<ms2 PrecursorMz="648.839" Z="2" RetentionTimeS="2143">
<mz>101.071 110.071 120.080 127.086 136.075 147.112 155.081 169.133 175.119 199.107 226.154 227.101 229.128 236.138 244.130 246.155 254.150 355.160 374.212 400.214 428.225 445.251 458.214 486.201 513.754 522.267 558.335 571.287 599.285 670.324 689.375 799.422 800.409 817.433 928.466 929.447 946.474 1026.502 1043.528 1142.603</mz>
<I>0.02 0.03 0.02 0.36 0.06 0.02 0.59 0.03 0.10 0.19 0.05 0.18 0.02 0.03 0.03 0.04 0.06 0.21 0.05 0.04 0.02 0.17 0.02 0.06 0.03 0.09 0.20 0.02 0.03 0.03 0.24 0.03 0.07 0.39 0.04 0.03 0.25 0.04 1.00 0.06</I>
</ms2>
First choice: GPVPEQMLAQAR (firm, 99%)
PTMs: none | Chemical formula: C55H93N17O17S | Explained intensity: 94% | Bond coverage: 10 of 11 | Order not fixed by the main ion series: G1-P2
Assignments:
imm. Q	101.07
a2	127.09
b2	155.08
y1	175.12
int PE-CO	199.11
a3	226.15
int PE	227.10
y2-NH3	229.13
b3-H2O	236.14
y2	246.16
b3	254.15
int PEQ	355.16
y3	374.21
y4-NH3	428.23
y4	445.25
int PEQM	486.20
y9-NH3++	513.75
y9++	522.27
y5	558.34
int PEQML	599.29
int PEQMLA	670.32
y6	689.38
y7-NH3	800.41
y7	817.43
y8-H2O	928.47
y8-NH3	929.45
y8	946.47
y9-NH3	1026.50
y9	1043.53
y10	1142.60

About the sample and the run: Recorded for this sample: run type: standard. Which fragmentation method? HCD. Source: synthetic peptides.